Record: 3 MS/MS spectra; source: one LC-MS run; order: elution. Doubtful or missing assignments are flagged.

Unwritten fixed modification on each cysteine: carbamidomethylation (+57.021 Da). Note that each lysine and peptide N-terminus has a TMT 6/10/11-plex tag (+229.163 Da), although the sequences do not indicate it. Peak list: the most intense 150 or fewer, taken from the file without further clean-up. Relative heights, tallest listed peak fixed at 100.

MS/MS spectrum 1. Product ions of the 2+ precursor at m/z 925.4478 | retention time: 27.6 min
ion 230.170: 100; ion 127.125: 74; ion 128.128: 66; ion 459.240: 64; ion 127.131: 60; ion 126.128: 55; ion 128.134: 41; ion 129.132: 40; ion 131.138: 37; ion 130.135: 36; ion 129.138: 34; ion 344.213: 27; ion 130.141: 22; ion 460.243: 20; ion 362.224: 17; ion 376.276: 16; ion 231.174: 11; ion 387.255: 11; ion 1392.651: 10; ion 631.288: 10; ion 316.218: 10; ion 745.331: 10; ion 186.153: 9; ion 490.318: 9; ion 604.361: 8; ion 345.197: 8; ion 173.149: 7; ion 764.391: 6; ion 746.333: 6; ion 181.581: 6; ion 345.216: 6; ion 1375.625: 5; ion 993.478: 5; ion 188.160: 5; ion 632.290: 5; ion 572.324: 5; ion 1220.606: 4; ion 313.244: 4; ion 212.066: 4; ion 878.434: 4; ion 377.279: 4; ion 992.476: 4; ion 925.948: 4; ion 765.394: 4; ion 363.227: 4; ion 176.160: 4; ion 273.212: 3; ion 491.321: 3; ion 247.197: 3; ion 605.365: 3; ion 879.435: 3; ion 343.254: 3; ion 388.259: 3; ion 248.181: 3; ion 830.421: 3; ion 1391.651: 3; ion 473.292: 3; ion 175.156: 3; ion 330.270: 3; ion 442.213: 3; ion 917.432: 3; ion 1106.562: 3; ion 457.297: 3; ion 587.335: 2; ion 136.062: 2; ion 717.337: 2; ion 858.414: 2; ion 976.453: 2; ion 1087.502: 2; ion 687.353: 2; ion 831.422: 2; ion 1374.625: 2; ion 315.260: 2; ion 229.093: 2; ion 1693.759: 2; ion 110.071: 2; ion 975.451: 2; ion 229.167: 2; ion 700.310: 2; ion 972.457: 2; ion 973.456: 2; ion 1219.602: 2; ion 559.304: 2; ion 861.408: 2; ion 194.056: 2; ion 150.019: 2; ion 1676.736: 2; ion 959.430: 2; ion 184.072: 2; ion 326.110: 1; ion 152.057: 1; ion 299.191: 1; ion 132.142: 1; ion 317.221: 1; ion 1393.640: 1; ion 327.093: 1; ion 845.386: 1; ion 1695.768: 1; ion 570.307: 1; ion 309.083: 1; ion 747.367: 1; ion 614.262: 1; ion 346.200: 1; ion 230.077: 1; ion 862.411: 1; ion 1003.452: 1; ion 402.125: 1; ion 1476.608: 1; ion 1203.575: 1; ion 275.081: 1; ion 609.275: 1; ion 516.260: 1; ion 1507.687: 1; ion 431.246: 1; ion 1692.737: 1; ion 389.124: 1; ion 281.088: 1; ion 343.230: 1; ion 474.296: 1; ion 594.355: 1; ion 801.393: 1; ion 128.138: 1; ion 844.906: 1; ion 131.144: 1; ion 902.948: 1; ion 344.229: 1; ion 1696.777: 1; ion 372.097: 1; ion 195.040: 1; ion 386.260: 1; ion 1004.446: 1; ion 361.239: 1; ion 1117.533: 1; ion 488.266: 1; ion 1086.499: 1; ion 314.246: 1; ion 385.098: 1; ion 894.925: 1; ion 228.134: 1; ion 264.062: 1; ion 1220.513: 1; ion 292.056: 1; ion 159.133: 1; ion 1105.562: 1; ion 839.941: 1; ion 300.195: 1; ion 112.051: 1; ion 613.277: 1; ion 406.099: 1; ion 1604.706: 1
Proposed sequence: NN(+0.98)GDNINNCNNK (confidence 98%)
Calculated monoisotopic mass: 1848.8790 Da; Precursor error: +1.1 ppm
Identified fragments: {"376.276": "y_1", "490.318": "y_2", "604.361": "y_3", "764.391": "y_4", "878.434": "y_5", "992.476": "y_6", "1105.562": "y_7", "1219.602": "y_8", "1391.651": "y_10", "344.213": "b_1", "459.240": "b_2", "516.260": "b_3", "631.288": "b_4", "745.331": "b_5", "858.414": "b_6", "972.457": "b_7", "1086.499": "b_8", "473.292": "y_2-NH3", "587.335": "y_3-NH3", "747.367": "y_4-NH3", "861.408": "y_5-NH3", "975.451": "y_6-NH3", "1374.625": "y_10-NH3", "442.213": "b_2-NH3", "613.277": "b_4-H2O", "614.262": "b_4-NH3", "316.218": "a_1", "431.246": "a_2", "488.266": "a_3", "717.337": "a_5", "830.421": "a_6", "389.124": "NNC internal", "402.125": "N(+0.98)GDN internal", "230.170": "tag ion", "126.128": "tag reporter", "127.125": "tag reporter", "127.131": "tag reporter", "128.128": "tag reporter", "128.134": "tag reporter", "128.138": "tag reporter", "129.132": "tag reporter", "129.138": "tag reporter", "130.135": "tag reporter", "130.141": "tag reporter", "131.138": "tag reporter", "131.144": "tag reporter", "132.142": "tag reporter+i", "231.174": "tag ion+i", "317.221": "a_1+i", "345.216": "b_1+i", "377.279": "y_1+i", "460.243": "b_2+i", "474.296": "y_2-NH3+i", "491.321": "y_2+i", "605.365": "y_3+i", "632.290": "b_4+i", "746.333": "b_5+i", "765.394": "y_4+i", "831.422": "a_6+i", "862.411": "y_5-NH3+i", "879.435": "y_5+i", "973.456": "b_7+i"}

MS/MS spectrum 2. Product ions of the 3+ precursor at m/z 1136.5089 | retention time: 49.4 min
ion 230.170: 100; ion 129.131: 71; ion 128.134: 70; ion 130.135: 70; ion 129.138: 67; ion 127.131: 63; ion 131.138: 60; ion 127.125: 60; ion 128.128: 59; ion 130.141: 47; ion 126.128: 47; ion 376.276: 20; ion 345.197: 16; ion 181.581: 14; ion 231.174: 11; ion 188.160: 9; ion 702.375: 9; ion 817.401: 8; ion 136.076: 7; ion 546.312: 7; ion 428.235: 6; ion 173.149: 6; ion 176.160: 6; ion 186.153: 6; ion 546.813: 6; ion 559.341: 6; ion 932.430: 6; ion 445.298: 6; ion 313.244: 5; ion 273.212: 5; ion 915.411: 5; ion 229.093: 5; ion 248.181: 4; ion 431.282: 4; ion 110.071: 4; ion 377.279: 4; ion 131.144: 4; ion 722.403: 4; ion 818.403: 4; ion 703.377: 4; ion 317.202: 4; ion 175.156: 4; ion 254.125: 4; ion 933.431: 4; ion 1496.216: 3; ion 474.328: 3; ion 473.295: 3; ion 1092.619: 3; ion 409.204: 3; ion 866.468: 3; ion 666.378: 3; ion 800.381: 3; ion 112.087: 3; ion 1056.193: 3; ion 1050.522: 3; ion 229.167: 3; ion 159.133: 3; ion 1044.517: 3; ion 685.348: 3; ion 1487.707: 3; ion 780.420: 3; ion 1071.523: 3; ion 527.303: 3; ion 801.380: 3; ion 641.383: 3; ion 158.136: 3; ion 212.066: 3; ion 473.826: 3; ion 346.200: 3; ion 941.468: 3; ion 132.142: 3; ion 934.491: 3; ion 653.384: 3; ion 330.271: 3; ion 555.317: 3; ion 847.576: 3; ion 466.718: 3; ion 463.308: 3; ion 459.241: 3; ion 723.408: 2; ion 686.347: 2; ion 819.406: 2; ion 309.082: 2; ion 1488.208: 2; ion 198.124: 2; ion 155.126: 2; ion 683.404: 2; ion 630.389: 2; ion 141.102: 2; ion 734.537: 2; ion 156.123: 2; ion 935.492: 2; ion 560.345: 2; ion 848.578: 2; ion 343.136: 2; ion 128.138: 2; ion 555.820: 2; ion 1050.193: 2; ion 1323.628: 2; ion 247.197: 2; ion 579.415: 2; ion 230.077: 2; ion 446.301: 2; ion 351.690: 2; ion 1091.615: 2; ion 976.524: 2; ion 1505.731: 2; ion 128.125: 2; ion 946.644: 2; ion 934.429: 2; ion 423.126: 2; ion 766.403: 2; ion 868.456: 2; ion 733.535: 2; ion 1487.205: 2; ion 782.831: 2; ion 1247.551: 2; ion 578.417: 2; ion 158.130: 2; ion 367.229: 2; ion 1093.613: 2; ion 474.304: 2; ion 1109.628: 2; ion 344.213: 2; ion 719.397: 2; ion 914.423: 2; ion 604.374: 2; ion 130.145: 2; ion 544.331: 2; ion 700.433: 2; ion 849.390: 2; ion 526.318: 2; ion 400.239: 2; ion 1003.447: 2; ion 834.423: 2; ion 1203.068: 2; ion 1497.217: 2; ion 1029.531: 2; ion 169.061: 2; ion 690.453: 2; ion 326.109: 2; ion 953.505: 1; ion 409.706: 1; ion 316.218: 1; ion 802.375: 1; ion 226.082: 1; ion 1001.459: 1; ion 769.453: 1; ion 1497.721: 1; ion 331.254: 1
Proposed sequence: SRNDDDS(+79.97)SGEY(+79.97)GSVQDENDVNKK selected as M+2 (confidence 20%); else SRNDDDS(+79.97)S(+79.97)GEYGSVQDENDVNKK selected as M+2 (confidence 15%); else SRNDDDSS(+79.97)GEY(+79.97)GSVQDENDVNKK selected as M+2 (confidence 15%); else SRNDDDS(+79.97)SGEYGS(+79.97)VQDENDVNKK selected as M+2 (confidence 15%)
Positional isomers that this scan does not fully resolve.
Identified fragments, assuming the first: {"376.276": "y_1", "733.535": "y_2", "847.576": "y_3", "946.644": "y_4", "473.826": "y_4^2", "317.202": "b_1", "702.375": "b_4", "351.690": "b_4^2", "817.401": "b_5", "409.204": "b_5^2", "932.430": "b_6", "466.718": "b_6^2", "685.348": "b_4-NH3", "800.381": "b_5-NH3", "914.423": "b_6-H2O", "112.087": "imm. R-NH3", "136.076": "imm. Y", "230.170": "tag ion", "126.128": "tag reporter", "127.125": "tag reporter", "127.131": "tag reporter", "128.125": "tag reporter", "128.128": "tag reporter", "128.134": "tag reporter", "128.138": "tag reporter", "129.131": "tag reporter", "129.138": "tag reporter", "130.135": "tag reporter", "130.141": "tag reporter", "130.145": "tag reporter", "131.138": "tag reporter", "131.144": "tag reporter", "132.142": "tag reporter+i", "231.174": "tag ion+i", "377.279": "y_1+i", "409.706": "b_5^2+i", "474.328": "y_4^2+i", "686.347": "b_4-NH3+i", "703.377": "b_4+i", "734.537": "y_2+i", "801.380": "b_5-NH3+i", "818.403": "b_5+i", "819.406": "b_5+2i", "848.578": "y_3+i", "933.431": "b_6+i", "934.429": "b_6+2i"}

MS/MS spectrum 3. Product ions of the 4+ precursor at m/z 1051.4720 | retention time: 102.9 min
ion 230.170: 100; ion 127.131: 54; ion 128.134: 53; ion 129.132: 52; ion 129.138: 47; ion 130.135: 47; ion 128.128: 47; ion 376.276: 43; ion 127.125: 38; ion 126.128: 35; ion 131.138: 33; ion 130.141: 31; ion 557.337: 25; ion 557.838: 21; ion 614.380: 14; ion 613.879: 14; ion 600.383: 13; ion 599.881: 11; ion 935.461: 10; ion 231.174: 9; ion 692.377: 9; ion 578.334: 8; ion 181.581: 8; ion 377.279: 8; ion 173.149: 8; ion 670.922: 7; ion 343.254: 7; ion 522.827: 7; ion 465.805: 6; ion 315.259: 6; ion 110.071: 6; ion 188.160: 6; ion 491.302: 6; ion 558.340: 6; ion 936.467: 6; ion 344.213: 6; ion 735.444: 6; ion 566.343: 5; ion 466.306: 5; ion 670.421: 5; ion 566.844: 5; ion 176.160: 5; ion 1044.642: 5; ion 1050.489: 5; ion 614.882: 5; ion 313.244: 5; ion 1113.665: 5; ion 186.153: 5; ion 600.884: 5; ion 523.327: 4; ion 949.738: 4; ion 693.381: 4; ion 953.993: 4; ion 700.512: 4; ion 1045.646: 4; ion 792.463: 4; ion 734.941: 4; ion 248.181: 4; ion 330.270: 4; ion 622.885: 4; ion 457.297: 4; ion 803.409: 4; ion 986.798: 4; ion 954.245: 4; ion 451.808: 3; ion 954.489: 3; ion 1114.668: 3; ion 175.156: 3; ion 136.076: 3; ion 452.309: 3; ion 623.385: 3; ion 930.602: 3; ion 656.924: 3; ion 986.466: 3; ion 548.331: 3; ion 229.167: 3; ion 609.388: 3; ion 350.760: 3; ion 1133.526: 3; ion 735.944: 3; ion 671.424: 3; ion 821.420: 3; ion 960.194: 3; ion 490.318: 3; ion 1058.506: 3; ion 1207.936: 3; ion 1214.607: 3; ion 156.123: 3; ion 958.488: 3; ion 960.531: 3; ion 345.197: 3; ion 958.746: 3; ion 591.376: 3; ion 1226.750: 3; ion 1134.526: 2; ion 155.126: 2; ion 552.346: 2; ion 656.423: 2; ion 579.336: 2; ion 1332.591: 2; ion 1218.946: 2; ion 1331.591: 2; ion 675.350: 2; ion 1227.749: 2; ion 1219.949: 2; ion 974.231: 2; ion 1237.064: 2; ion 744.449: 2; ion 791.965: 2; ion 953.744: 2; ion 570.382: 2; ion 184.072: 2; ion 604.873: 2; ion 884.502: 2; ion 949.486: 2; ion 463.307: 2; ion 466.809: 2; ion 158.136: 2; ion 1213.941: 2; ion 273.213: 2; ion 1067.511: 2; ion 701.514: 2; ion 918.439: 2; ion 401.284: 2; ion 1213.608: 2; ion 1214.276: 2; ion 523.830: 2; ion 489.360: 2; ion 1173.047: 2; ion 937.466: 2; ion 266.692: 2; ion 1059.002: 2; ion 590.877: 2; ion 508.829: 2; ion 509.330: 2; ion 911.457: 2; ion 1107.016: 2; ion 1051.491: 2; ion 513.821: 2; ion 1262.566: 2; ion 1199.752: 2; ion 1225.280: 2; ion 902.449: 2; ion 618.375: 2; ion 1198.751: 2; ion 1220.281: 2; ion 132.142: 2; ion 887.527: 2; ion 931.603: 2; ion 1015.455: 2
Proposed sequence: unknown

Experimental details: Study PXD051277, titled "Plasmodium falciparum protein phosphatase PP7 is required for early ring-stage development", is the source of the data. Organism(s): Plasmodium falciparum 3D7. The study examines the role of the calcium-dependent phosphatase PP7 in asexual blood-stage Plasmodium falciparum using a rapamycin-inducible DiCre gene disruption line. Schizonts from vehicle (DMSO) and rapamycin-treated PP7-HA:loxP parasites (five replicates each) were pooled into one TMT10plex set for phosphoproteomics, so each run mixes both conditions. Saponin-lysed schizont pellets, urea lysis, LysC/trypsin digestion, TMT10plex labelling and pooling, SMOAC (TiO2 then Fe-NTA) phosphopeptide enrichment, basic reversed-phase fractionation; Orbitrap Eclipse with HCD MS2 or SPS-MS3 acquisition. Experimental condition: strain: 3D7 DiCre PP7-HA:loxP; material: schizonts (saponin-lysed parasite pellet); medium: RPMI 1640 with Albumax II in human erythrocytes; extract: SMOAC phosphopeptide enrichment, basic reversed-phase fractionation; tmt channels: vehicle (DMSO) vs rapamycin-induced PP7 disruption, 5 each; fraction: fraction 4. Proteins were proteolysed with trypsin. The spectra come from Orbitrap Eclipse, and fragmentation was by HCD.